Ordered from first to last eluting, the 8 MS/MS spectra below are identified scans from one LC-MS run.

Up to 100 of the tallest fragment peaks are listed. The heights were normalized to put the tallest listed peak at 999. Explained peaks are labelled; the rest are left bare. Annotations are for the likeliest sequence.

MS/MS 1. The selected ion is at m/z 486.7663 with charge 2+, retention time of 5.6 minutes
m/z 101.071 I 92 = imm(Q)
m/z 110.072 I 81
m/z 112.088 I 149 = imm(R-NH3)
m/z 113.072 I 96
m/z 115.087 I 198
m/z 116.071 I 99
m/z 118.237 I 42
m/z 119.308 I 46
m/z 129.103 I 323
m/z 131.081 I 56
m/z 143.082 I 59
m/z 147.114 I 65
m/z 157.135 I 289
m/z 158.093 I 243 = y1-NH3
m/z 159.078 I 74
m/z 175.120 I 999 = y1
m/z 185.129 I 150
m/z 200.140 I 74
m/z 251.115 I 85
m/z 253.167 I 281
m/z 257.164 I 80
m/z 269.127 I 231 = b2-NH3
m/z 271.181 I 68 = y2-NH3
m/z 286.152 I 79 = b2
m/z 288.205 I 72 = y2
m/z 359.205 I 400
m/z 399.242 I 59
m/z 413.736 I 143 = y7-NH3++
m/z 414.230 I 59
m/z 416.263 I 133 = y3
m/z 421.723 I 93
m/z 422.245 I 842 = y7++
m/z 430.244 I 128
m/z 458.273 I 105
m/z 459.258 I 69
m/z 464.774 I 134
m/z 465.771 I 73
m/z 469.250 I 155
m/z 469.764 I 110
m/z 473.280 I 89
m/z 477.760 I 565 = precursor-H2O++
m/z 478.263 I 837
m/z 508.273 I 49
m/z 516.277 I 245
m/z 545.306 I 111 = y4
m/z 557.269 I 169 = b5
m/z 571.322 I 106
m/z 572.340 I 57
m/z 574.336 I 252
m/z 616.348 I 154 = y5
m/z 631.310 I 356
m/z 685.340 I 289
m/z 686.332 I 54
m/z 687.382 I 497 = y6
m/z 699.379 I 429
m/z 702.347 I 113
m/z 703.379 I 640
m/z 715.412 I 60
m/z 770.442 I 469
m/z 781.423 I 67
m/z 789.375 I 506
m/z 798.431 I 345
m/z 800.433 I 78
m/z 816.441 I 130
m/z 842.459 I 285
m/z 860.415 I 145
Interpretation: ERAAEQLR, probability 99%
Monoisotopic mass: 971.5148 Da | Protein: ATP-dependent protease ATPase subunit HslU (hslU, A0A8S0XZS8)

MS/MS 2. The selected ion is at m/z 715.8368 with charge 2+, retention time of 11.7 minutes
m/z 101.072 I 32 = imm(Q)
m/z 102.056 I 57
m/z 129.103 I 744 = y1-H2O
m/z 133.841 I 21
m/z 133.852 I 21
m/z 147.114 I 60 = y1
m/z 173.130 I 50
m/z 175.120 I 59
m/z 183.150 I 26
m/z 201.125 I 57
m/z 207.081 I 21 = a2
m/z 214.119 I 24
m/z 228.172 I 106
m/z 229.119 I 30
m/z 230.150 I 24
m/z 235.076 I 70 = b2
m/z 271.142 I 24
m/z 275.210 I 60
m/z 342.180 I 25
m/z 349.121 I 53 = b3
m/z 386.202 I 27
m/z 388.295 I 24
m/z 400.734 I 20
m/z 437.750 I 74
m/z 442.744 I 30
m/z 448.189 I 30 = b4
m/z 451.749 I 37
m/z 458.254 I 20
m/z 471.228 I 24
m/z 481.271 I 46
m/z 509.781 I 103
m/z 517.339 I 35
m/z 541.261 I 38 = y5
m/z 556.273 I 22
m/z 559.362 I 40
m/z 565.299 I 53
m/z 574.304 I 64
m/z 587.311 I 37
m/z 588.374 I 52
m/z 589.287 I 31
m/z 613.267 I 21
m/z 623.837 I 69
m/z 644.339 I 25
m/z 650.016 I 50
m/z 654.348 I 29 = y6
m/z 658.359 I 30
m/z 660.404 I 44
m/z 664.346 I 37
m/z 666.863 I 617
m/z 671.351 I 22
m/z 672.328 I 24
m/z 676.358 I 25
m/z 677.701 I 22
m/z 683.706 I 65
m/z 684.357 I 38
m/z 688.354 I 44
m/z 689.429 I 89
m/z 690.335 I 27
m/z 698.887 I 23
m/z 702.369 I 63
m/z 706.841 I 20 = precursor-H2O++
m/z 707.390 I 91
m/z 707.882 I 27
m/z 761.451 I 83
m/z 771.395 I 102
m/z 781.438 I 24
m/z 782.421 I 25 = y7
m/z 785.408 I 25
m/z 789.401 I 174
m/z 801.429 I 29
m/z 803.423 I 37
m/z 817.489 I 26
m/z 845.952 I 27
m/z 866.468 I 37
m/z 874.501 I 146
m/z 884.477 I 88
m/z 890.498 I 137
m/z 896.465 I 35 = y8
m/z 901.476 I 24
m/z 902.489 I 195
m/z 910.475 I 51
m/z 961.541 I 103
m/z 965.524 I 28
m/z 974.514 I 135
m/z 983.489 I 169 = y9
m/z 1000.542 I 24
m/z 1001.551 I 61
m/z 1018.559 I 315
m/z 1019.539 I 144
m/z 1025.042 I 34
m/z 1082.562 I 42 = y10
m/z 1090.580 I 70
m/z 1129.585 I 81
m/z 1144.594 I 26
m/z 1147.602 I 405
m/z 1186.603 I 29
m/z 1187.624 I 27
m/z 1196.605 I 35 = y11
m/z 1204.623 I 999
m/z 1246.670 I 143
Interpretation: M[+15.9949]SNVSNQLSSGYK, probability 90%
Monoisotopic mass: 1429.6507 Da | Protein: Flagellin (DEACI_2053, A0A8S0Y4S5)
Likely interfering peptide: VTKEETTIVEGSGQTAEIKK/3 at m/z 716.72, with b2 201.125, y2 275.210, y3 388.295, y4 517.339, b5 587.311, y5 588.374, b6 688.354, y6 689.429, b7 789.401, y7 817.489, y8 874.501, b8 902.489, y9 961.541, y10 1018.559, y11 1147.602, b11 1187.624, y12 1246.670

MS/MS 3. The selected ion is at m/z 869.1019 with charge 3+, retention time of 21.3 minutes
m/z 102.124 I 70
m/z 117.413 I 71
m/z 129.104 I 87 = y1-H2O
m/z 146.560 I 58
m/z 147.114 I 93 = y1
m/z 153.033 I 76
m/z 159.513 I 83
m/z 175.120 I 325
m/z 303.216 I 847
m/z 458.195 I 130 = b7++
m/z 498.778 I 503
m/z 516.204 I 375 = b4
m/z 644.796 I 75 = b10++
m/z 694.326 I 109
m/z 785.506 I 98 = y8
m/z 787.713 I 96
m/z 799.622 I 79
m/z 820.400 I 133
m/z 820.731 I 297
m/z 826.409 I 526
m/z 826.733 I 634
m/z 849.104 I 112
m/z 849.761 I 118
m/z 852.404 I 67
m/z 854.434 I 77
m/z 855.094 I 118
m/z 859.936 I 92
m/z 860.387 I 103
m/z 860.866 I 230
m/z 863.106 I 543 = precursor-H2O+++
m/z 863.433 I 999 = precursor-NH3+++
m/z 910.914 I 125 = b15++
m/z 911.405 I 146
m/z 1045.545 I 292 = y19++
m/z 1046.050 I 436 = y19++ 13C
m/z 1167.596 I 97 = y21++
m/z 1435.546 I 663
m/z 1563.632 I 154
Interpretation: RDEDNREPLYQGMTDRAGALAVK, probability 90%
Monoisotopic mass: 2604.2714 Da | Protein: Oligopeptidase F (DEACI_1797, A0A8S0WN92)

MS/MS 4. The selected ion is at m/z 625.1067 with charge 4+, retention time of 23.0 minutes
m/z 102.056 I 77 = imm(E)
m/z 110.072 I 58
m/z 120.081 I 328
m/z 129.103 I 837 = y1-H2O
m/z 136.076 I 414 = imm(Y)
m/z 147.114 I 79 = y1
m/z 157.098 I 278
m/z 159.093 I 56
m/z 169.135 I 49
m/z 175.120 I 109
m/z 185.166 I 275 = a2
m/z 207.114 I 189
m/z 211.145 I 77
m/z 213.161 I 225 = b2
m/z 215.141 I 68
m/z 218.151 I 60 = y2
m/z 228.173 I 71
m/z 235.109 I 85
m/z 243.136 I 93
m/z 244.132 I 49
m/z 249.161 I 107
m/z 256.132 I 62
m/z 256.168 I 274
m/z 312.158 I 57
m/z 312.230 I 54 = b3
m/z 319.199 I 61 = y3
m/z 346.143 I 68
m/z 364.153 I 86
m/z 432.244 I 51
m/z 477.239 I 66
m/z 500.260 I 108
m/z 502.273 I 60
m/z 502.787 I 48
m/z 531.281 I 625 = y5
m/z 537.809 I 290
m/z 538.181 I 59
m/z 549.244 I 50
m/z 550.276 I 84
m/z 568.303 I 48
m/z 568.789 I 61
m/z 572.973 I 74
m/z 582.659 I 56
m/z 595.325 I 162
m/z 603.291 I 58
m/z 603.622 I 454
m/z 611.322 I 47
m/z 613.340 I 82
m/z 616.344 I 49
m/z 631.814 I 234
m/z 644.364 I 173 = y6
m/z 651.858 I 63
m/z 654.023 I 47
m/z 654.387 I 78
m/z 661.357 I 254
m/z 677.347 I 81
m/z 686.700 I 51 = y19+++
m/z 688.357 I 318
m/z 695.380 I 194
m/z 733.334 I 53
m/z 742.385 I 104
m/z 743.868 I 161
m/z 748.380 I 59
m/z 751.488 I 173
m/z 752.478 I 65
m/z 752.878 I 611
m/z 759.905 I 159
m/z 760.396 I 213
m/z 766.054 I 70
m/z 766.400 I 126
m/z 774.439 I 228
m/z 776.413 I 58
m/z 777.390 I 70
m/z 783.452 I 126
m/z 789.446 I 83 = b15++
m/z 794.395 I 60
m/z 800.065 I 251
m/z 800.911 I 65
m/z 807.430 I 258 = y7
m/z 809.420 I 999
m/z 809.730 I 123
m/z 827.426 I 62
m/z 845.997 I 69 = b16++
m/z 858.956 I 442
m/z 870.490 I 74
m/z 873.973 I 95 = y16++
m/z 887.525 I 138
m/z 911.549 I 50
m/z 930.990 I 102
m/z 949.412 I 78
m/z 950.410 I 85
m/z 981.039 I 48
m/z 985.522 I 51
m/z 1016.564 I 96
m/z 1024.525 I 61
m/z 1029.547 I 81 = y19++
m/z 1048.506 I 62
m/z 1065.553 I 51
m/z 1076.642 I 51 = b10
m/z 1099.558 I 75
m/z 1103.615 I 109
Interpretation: VLVKPVDPVEKTQSGIYLPDTAK, probability 99%
Monoisotopic mass: 2496.3839 Da | Protein: Co-chaperonin GroES (groES, A0A8S0X5N0)
Likely interfering peptide: GVVLELYNDKELSHTR/3 at m/z 625.00, with b2 157.098, y1 175.120, b3 256.168, y4 500.260, y6 742.385, b7 774.439, y7 870.490, y9 1099.558

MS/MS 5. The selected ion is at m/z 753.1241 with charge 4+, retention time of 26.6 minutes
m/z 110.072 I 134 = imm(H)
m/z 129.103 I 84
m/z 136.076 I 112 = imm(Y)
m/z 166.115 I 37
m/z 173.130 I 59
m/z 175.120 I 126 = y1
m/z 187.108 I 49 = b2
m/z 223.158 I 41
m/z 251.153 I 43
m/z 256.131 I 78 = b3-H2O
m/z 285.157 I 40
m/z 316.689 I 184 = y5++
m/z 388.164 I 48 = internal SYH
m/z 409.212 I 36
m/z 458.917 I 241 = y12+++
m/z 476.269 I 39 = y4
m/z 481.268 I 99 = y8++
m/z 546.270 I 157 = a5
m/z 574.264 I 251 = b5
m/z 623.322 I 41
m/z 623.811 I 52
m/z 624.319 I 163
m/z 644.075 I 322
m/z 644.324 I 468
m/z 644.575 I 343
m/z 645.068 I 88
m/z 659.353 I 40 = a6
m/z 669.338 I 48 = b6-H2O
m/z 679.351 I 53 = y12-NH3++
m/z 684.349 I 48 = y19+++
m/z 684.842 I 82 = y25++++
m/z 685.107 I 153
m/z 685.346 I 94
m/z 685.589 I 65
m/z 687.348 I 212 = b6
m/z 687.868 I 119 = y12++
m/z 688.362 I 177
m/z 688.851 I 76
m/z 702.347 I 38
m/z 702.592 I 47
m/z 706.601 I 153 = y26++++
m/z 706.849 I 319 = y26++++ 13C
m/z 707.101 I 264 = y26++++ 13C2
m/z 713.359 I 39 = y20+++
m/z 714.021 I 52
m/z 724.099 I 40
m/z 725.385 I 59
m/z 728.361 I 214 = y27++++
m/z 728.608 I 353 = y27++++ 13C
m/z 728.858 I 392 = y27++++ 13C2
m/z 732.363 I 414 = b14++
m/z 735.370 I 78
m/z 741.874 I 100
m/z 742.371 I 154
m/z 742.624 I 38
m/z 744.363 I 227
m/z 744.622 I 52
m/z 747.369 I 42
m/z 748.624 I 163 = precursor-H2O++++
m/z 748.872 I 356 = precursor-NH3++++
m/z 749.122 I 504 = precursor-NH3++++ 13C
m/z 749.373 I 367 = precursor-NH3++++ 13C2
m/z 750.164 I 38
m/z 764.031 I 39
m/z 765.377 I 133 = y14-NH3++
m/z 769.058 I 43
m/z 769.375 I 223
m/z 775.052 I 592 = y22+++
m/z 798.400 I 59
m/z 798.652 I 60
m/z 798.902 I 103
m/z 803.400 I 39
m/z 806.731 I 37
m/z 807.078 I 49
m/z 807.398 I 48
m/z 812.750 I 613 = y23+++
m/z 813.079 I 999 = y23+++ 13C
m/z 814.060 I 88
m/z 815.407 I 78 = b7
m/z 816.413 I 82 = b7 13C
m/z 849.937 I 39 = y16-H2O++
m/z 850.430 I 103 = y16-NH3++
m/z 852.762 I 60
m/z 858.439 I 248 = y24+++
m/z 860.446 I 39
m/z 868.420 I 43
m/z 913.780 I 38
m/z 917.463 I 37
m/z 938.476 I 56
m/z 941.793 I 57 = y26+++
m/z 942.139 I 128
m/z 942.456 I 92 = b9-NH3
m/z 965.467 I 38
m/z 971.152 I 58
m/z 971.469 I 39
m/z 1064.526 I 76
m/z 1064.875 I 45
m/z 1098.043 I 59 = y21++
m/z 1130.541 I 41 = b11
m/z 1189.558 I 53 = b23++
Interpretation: VSSYHLQGSNGYGLGDAGRETLDRVMAR, probability 99%
Monoisotopic mass: 3008.4523 Da | Protein: Cystathionine beta-lyase protein involved in aluminum resistance (DEACI_2612, A0A8S0WZG9)

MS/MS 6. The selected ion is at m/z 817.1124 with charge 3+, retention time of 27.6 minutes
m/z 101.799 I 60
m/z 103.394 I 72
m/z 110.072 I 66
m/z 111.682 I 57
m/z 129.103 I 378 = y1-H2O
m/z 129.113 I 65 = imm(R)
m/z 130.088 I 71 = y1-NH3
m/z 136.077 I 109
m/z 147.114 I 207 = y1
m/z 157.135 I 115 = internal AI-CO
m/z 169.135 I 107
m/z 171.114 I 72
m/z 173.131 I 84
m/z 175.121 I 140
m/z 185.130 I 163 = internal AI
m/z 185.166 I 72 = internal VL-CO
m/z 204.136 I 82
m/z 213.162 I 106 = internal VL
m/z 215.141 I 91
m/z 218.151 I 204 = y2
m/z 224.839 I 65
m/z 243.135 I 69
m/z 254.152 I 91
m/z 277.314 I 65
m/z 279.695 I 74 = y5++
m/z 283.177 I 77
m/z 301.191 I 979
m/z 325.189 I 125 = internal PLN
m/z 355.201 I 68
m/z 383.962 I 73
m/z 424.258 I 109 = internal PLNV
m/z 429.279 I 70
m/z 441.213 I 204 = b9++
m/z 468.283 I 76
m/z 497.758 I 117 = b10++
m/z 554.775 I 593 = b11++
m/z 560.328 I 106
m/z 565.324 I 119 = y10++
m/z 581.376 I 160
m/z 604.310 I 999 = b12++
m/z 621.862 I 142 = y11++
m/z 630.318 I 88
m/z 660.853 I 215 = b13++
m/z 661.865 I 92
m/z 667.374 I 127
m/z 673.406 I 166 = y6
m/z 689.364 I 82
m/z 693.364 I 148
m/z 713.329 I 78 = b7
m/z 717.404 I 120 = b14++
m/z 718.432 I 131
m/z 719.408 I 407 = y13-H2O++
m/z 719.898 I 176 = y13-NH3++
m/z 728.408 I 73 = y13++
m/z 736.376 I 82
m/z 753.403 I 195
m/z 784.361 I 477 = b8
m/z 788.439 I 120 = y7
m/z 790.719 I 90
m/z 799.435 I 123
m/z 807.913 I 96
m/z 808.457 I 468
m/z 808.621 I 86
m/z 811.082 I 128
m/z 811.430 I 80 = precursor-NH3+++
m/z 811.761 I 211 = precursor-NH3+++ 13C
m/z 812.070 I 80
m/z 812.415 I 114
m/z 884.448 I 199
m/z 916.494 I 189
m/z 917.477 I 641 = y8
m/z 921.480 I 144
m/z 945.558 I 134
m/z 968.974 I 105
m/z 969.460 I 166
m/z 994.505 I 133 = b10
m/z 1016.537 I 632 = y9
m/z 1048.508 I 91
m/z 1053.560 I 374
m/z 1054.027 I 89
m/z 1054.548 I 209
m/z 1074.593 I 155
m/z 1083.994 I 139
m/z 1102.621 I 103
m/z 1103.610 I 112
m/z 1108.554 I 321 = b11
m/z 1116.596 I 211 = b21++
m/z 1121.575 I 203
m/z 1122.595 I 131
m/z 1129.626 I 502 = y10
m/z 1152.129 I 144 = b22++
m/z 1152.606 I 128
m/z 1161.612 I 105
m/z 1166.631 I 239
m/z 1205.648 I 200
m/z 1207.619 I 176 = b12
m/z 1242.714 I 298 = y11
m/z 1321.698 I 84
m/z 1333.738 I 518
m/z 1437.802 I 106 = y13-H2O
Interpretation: SGRPEGEAPLNVLLVEDDRAIAK, probability 99%
Monoisotopic mass: 2448.2973 Da | Protein: Stage 0 sporulation protein A homolog (DEACI_0040, A0A8S0W1K0)

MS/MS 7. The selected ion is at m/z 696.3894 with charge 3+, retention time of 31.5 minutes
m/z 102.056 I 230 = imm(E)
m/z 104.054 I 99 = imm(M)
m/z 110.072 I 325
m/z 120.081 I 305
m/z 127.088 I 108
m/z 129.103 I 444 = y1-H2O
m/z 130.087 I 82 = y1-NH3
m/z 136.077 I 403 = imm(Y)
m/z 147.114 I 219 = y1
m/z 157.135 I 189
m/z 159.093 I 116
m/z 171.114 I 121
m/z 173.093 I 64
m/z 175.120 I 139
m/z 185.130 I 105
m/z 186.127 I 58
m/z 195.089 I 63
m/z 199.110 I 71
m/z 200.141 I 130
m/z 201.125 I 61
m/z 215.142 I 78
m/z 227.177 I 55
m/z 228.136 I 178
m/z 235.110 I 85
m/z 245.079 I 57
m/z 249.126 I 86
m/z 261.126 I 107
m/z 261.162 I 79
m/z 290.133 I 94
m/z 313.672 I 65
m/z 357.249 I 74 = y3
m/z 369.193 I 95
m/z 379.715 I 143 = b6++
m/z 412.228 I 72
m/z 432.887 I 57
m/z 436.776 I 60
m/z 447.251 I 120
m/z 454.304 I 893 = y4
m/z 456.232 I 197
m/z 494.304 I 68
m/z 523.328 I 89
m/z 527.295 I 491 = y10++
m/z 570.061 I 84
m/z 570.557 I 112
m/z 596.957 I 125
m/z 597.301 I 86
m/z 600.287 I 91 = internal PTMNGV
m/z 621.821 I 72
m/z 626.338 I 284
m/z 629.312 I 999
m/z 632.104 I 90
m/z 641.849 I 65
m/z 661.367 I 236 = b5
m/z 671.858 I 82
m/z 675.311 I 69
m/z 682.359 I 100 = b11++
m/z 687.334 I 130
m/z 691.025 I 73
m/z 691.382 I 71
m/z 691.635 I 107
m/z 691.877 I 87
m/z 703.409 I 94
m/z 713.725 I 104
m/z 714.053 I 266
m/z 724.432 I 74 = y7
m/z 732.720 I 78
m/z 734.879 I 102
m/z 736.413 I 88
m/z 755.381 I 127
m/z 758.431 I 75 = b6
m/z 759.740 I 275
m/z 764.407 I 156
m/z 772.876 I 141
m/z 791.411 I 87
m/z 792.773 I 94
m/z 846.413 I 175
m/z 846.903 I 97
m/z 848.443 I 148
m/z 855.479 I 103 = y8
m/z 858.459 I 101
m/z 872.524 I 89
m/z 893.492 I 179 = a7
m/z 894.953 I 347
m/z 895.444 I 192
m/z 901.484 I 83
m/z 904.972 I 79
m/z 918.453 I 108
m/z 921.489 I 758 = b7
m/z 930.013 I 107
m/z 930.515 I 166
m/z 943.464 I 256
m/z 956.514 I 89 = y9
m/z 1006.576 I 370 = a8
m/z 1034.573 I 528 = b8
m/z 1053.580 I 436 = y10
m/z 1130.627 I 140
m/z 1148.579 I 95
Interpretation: YVRLEPYIPTMNGVPPLK, probability 99%
Monoisotopic mass: 2086.1285 Da | Protein: 2Fe-2S ferredoxin-type iron-sulfur binding domain protein (DEACI_1302, A0A8S0WPD4)

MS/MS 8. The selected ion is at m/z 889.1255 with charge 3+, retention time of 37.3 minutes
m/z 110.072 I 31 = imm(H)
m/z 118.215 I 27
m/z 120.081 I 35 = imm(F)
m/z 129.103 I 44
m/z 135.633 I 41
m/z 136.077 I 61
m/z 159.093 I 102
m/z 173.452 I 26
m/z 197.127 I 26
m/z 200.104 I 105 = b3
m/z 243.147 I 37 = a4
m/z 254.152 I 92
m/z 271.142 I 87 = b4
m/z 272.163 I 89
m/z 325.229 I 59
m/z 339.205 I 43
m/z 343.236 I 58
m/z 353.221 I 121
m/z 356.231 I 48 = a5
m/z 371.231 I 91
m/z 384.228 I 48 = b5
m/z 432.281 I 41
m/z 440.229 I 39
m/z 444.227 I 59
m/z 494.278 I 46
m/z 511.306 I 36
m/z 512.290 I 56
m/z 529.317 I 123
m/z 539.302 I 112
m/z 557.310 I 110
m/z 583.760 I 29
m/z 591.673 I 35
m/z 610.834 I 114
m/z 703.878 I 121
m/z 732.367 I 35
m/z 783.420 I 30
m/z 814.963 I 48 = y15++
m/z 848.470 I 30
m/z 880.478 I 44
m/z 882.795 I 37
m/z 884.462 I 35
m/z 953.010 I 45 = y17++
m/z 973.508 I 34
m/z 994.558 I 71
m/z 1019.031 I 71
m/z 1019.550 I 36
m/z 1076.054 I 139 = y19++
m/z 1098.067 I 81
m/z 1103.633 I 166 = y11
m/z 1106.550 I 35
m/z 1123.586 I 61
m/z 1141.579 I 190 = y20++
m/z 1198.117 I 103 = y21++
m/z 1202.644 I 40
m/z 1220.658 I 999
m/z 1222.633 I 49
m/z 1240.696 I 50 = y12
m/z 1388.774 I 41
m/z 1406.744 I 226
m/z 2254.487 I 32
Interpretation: AGAALMDMEFLQFHPTAIHLAGAPR, probability 90%
Monoisotopic mass: 2664.3305 Da | Protein: L-aspartate oxidase (DEACI_0555, A0A8S0WVX0)
Likely interfering peptide: LGTVWPEFTNTVLATK/2 at m/z 888.98, with b3 272.163, b4 371.231, b5 557.310, y9 994.558, y11 1220.658, y12 1406.744

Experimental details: The analysed material came from Acididesulfobacillus acetoxydans. Sample conditions: strain: DSM 29876; material: cells; medium: anoxic basal medium with glycerol and yeast extract; time: mid-exponential phase; treatment: nitrate as electron acceptor (20 mM nitrate). Proteins were proteolysed with trypsin. The peptide ions were fragmented by HCD; the mass spectrometer was Orbitrap Exploris 480.